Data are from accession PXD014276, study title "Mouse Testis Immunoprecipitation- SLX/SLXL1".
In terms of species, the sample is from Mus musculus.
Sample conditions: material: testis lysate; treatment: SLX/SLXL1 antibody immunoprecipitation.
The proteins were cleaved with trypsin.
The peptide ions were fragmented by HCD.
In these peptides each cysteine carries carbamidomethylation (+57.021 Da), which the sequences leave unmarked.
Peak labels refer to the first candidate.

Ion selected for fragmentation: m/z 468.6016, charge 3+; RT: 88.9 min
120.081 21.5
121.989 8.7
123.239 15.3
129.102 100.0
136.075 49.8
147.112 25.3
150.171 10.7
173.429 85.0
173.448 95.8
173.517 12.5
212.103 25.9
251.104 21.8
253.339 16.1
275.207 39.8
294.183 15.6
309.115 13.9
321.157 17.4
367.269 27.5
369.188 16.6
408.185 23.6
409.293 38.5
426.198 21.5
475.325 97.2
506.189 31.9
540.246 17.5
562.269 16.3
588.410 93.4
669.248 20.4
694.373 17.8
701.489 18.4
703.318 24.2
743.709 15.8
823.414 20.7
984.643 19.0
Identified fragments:
ion	m/z
y1-H2O	129.102
y4	475.325
y5	588.410
Imm-Y	136.075
y2	275.207
b2	212.103
y1	147.112
b6	703.318
b4-NH3	408.185
internal PNVD	426.198
y6	701.489
b5	540.246
b3-NH3	309.115
Candidates, best first:
1. NPNVDYLLSIKK (prob. 99%)
Share of listed intensity explained: 50% | Source protein: Serine/threonine-protein kinase 31 (Stk31, Q99MW1)